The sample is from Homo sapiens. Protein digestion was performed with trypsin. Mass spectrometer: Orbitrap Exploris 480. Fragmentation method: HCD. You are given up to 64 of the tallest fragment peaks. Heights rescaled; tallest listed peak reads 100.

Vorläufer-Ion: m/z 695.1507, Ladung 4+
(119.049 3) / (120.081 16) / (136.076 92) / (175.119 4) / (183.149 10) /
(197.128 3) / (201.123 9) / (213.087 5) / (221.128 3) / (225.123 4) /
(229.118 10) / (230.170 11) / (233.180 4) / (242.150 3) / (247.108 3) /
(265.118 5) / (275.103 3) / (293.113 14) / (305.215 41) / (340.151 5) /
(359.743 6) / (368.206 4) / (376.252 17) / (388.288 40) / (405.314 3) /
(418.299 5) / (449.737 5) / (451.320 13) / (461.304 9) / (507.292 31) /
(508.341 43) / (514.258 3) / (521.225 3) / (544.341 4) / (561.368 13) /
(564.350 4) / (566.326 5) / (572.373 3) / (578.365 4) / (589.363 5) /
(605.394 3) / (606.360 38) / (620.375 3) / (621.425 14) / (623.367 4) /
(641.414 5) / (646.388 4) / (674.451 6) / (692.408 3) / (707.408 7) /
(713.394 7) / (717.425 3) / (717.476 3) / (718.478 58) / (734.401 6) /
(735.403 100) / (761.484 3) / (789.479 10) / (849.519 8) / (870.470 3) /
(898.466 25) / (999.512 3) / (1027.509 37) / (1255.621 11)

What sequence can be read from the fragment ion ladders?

The precursor at m/z 695.1507, charge 4+, has a neutral mass of 2776.574 Da.

y series, C-terminal residue first, counted from water plus a proton (19.018):
y1 451.320: +432.302 = K(+304.21)
y2 508.341: +57.021 = G
y3 621.425: +113.084 = L/I
y4 718.478: +97.053 = P
y5 849.519: +131.041 = M
Gap between the last y ion and the whole peptide (MH+): 1928.06 = an unread stretch

b series, read from the N-terminus, beginning at a proton (1.007):
b1 376.252: +375.245 = A with the terminal +304.21
b2 507.292: +131.040 = M
b3 606.360: +99.068 = V
b4 735.403: +129.043 = E
b5 898.466: +163.063 = Y
b6 1027.509: +129.043 = E
b8 1255.621: +228.112 = maybe D + L/I, or E + V, or M + P; order not shown

Across the two ladders, b 1255.621 to the complement of y 849.519: 673.45 = an unread stretch

What the steps support is [+304.2071]-AMVEYE{228.112}{673.45}MPLGK[+304.2071]; they leave the rest open. I and L are not distinguished.

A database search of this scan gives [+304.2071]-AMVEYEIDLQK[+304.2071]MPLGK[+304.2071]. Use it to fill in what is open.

Gap 228.112 -> ID (228.111)
Gap 673.45 -> LQK[+304.2071] (673.445)
Peptide mass: 2776.569 Da (calculated).

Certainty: confident
Peak assignments:
- immonium Y, 136.076
- internal VE-CO, 201.123
- internal VE, 229.118
- internal LQ, 242.150
- internal EY-CO, 265.118
- internal EY-H2O, 275.103
- internal EY, 293.113
- intact tag, 305.215
- y4++, 359.743
- b1+, 376.252
- y1+, 451.320
- b2+, 507.292
- y2+, 508.341
- internal VEYE, 521.225
- internal QK[+304.2071], 561.368
- internal K[+304.2071]M, 564.350
- a3+, 578.365
- b3+, 606.360
- y3+, 621.425
- y6++, 641.414
- internal LQK[+304.2071], 674.451
- internal QK[+304.2071]M, 692.408
- a4+, 707.408
- y4+, 718.478
- b4+, 735.403
- internal DLQK[+304.2071], 789.479
- y5+, 849.519
- a5+, 870.470
- b5+, 898.466
- a6+, 999.512
- b6+, 1027.509
- b8+, 1255.621